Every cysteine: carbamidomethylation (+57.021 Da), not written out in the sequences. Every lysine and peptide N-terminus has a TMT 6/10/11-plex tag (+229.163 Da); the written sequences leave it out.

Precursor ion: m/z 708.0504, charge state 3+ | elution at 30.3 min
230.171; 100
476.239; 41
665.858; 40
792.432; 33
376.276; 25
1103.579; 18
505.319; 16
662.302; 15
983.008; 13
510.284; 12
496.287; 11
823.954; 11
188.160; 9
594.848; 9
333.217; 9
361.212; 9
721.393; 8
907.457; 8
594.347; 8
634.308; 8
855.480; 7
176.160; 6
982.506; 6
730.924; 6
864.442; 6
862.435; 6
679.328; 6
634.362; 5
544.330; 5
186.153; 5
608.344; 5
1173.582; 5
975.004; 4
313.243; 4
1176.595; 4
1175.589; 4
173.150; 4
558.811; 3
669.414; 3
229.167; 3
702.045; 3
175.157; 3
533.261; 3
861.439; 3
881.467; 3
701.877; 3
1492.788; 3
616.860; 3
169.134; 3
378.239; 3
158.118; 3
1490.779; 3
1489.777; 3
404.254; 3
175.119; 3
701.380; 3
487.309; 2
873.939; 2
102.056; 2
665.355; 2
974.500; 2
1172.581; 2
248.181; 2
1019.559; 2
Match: MDGEKPVDASEEK
Reliability: almost certain
Formula: C82[13C]12H155N18[15N]3O31S | Theoretical neutral mass: 2121.1232 Da | Error: +2.9 ppm | Intensity explained: 71% | Bonds covered: 12 of 12 | Protein's organism: Mus musculus | Order taken from the database: none
Peak labels: {"tag ion": 230.17, "b2": 476.24, "b8^2": 665.86, "y5": 792.43, "y1": 376.28, "y8": 1103.58, "y2": 505.32, "b4": 662.30, "b5^2": 510.28, "y11^2": 823.95, "a1": 333.22, "b1": 361.21, "y4": 721.39, "y6": 907.46, "a4": 634.31, "y9^2": 730.92, "y3": 634.36, "internal-GEK": 544.33, "b7^2": 608.34, "b6^2": 558.81, "internal-KPVD": 669.41, "precursor-18^3": 702.05, "b3": 533.26, "y12^2": 881.47, "b9^2 iso1": 701.88, "b9^2": 701.38, "y2-18": 487.31, "b12^2": 873.94, "immonium E": 102.06, "b5": 1019.56}

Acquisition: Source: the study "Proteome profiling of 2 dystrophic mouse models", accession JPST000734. The sample derives from Mus musculus. Conditions of this sample: strain: C57BL/6 background; material: tibialis anterior muscle; health: mixed: healthy and Duchenne muscular dystrophy models; time: 80 weeks of age; multiplexed genotypes: wild type, mdx, mdx52 (3 mice each); fraction: IEF fraction 27. The peptides come from proteins digested with trypsin. How were the spectra acquired? On Q Exactive, using HCD.